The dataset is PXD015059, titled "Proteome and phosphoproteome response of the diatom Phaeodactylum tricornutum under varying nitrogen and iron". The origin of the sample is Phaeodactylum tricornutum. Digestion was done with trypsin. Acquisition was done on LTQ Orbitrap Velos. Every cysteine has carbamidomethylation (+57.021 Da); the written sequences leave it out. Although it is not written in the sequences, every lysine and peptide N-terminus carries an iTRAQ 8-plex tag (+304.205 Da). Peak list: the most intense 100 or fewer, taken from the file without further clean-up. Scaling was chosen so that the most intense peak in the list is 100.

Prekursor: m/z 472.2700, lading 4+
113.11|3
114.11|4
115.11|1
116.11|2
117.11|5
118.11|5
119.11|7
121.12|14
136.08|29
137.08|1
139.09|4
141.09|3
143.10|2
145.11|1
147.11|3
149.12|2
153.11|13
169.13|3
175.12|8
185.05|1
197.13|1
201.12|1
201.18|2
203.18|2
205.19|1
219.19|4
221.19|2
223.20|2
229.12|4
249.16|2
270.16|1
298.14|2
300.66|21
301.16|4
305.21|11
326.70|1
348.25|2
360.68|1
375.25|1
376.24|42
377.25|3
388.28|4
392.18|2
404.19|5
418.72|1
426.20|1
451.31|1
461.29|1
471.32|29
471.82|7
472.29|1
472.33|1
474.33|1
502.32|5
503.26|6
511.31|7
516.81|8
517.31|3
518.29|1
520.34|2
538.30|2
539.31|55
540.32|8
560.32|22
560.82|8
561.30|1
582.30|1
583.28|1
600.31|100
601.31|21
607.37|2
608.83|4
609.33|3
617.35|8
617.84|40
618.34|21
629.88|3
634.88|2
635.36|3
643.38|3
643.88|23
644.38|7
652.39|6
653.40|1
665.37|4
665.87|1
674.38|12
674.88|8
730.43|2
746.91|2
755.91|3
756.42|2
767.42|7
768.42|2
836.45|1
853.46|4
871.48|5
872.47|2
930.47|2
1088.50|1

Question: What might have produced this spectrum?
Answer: AYLDSKPVNDR
Reliability: confident, 99%

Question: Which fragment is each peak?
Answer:
- 175.12: y1
- 404.19: y3
- 503.26: y4
- 600.31: y5
- 300.66: y5++
- 516.81: y6++
- 560.32: y7++
- 617.84: y8++
- 674.38: y9++
- 755.91: y10++
- 376.24: b1
- 539.31: b2
- 652.39: b3
- 767.42: b4
- 643.88: b6++
- 582.30: y5-H2O
- 583.28: y5-NH3
- 608.83: y8-H2O++
- 665.37: y9-H2O++
- 746.91: y10-H2O++
- 836.45: b5-H2O
- 634.88: b6-H2O++
- 635.36: b6-NH3++
- 348.25: a1
- 511.31: a2
- 201.12: internal LD-CO
- 229.12: internal LD
- 392.18: internal YLD
- 502.32: internal SK-H2O
- 520.34: internal SK
- 136.08: imm Y
- 113.11: tag reporter
- 114.11: tag reporter
- 115.11: tag reporter
- 116.11: tag reporter
- 117.11: tag reporter
- 118.11: tag reporter
- 119.11: tag reporter
- 121.12: tag reporter
- 137.08: imm Y iso1
- 301.16: y5++ iso1
- 377.25: b1 iso1
- 517.31: y6++ iso1
- 540.32: b2 iso1
- 560.82: y7++ iso1
- 601.31: y5 iso1
- 609.33: y8-H2O++ iso1
- 618.34: y8++ iso1
- 644.38: b6++ iso1
- 665.87: y9-H2O++ iso1
- 674.88: y9++ iso1

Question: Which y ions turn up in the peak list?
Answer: y1, y3, y4, y5, y6, y7, y8, y9 and y10.